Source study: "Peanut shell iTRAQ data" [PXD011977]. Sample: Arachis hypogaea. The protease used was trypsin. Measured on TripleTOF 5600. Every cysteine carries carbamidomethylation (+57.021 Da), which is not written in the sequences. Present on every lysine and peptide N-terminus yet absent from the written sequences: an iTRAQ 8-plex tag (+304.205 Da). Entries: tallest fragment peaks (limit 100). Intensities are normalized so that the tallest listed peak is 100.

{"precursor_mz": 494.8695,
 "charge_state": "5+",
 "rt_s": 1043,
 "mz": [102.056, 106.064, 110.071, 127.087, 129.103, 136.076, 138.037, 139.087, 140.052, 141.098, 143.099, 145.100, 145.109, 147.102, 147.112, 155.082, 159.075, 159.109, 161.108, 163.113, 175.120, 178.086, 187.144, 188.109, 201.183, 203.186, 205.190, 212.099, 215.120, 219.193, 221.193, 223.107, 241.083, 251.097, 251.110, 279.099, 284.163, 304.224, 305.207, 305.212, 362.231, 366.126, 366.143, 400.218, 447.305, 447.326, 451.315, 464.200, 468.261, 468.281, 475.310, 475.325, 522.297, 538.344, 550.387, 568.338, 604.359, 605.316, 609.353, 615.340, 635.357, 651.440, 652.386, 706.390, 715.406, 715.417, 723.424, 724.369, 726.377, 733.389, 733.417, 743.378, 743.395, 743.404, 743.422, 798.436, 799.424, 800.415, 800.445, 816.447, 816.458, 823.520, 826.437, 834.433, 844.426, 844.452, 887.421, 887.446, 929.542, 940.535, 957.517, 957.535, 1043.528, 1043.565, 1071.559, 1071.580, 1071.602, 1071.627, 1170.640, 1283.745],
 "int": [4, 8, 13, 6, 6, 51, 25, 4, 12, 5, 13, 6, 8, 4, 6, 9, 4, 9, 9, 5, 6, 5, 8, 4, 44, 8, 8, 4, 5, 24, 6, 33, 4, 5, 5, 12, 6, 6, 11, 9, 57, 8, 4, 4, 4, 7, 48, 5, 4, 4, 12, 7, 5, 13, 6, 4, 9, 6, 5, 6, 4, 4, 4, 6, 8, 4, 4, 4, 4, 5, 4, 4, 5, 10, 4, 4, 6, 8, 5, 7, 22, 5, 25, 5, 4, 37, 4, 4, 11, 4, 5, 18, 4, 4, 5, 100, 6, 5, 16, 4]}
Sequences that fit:
- RN(-nh3)GQTLNVLVSYDANSK [about even]
- RNGQ(-nh3)TLNVLVSYDANSK [less likely]
The doubt is over which residue is modified.
Precursor neutral mass: 2469.311 Da
Annotated peaks (first sequence): 136.076 immonium Y | 305.212 intact tag | 366.126 int SYD | 400.218 int GQTL | 451.315 y1+ | 538.344 y2+ | 615.340 b3+ | 635.357 y3-NH3+ | 652.386 y3+ | 706.390 y4-NH3+ | 715.406 a4+ | 723.424 y4+ | 726.377 b4-NH3+ | 743.404 b4+ | 816.458 a5+ | 826.437 b5-H2O+ | 844.452 b5+ | 929.542 a6+ | 957.535 b6+ | 1071.580 b7+ | 1170.640 b8+ | 1283.745 b9+